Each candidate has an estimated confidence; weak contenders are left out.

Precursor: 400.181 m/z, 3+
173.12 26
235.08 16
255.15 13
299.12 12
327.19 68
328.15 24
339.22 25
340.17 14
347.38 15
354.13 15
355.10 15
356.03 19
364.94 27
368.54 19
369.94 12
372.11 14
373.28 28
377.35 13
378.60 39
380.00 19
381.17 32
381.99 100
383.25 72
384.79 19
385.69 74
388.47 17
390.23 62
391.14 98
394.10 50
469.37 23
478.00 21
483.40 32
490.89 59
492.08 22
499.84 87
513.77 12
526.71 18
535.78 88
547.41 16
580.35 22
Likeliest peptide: GAAGGVMGELT[Phospho]R
Confidence in the match: 0.90
Mods: phosphorylation on T11; Taxon: Mus musculus
Fragment matches:
356.03 y2
469.37 y3
535.78 y10²⁺

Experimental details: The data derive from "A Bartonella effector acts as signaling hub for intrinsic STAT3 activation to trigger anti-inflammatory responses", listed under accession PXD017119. The biological material was derived from Mus musculus. Recorded for this sample: strain: JAWS II; extract: TiO2 phosphopeptide enrichment. What were the spectra measured on? LTQ Orbitrap Elite. Fragment m/z values are accurate only to about 0.5.